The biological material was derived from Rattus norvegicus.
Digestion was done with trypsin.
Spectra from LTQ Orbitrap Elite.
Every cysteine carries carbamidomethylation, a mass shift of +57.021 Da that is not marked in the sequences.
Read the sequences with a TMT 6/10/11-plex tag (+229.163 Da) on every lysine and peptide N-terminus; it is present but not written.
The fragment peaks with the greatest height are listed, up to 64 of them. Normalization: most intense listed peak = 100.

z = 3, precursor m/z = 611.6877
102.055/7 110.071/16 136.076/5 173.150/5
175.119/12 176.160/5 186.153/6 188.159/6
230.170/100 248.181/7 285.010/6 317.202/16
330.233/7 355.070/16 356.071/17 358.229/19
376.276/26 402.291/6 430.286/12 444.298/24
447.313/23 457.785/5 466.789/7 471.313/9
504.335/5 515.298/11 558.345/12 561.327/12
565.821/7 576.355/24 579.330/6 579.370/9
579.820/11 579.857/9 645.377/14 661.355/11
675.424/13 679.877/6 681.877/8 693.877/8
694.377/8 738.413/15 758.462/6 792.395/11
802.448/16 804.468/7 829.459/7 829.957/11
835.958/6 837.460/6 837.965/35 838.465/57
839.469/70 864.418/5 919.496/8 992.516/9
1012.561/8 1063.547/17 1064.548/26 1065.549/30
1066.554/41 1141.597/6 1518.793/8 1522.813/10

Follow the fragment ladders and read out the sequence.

Precursor (3+) at m/z 611.6877: neutral mass 1832.041 Da.

y ladder, starting at 19.018 for water plus a proton, read from the C-terminus:
y1 376.276: +357.258 = K(+229.16)
y2 447.313: +71.037 = A
y3 576.355: +129.042 = E
y4 675.424: +99.069 = V
y5 804.468: +129.044 = E
y6 919.496: +115.028 = D
End of the y ladder to MH+: 913.55 = a stretch of undetermined residues

b ions read from the N-terminal end; the starting point is a proton (1.007):
b1 358.229: +357.222 = Q with the terminal +229.16
b2 471.313: +113.084 = L/I
b3 558.345: +87.032 = S
b4 645.377: +87.032 = S
b5 758.462: +113.085 = L/I

b 758.462 plus y 919.496 differs from the neutral mass plus two protons by 156.10 = R

The assignment is QISSLRDEVEAK, and calculation gives its mass as 1832.041 Da. These steps cannot tell L from I.

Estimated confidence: 0.99
Ions assigned: tag ion at 230.170, y_1 at 376.276, y_3 at 576.355, y_2 at 447.313, b_1 at 358.229, y_11²⁺ at 738.413, b_4 at 645.377, y_4 at 675.424, b_3 at 558.345, y_2-NH3 at 430.286, b_7²⁺ at 515.298, b_8²⁺ at 579.820, b_2 at 471.313, b_7-NH3 at 1012.561, b_10²⁺ iso1 at 694.377, b_10²⁺ at 693.877, y_6 at 919.496, y_10²⁺ at 681.877, imm. E at 102.055, y_5 at 804.468, a_1 at 330.233, b_5 at 758.462, b_8-NH3 at 1141.597, b_6²⁺ at 457.785